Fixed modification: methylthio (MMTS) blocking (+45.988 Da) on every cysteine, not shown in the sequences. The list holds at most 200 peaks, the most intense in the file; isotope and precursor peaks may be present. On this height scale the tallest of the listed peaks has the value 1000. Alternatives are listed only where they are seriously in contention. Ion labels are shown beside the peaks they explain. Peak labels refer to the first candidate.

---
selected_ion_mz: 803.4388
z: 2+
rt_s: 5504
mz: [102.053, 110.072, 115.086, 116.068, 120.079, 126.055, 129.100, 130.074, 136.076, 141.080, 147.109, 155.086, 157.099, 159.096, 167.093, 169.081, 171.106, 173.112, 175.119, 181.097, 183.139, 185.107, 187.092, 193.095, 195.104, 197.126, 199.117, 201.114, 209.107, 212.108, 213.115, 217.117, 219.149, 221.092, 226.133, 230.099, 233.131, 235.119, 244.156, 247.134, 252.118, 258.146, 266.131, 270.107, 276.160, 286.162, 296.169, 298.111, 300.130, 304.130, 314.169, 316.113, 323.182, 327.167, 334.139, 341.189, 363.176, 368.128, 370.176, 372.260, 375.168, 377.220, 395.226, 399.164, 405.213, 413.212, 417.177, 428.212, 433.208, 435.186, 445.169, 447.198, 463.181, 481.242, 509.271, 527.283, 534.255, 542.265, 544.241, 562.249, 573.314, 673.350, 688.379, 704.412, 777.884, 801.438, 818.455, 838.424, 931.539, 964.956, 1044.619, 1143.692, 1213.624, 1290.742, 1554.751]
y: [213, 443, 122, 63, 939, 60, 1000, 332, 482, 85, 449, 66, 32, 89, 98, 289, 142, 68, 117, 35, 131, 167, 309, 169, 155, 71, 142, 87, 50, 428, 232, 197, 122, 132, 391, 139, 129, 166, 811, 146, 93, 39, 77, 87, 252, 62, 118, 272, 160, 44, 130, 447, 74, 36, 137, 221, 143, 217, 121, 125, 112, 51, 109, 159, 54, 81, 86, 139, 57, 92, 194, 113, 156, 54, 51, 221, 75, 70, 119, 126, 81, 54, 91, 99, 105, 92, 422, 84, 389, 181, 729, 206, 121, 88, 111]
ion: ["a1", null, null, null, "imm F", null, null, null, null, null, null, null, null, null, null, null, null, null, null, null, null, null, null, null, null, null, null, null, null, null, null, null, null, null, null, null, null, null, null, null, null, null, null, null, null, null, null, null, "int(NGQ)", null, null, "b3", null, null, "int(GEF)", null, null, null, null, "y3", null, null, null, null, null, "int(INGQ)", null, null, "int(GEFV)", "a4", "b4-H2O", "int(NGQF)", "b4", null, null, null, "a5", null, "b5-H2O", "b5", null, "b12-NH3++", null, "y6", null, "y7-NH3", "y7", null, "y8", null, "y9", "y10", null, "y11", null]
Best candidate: EGEFVLINGQFKPK
Confidence: good, 90%
Modified residues: none
Molecular formula: C75H116N18O21
Error: +4.2 ppm
Explained intensity: 30%
Stretches of unproven order: E1-E3, G9-F11, K12-K14

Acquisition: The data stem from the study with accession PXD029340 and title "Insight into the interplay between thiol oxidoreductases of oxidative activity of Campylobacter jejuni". The sample analysed here came from Campylobacter jejuni subsp. jejuni 81116. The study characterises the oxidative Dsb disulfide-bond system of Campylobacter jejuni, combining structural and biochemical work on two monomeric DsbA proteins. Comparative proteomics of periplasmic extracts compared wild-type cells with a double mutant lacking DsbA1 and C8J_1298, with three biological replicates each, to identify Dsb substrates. Conditions of this sample: strain: 81116; genome: CP000814; material: cells; extract: periplasmic proteins (osmotic shock, TCA precipitation); medium: BHI with 5% fetal bovine serum; time: 16-18 h; setting: microaerobic, 37 °C. The proteins were cleaved with trypsin. Acquired on Q Exactive.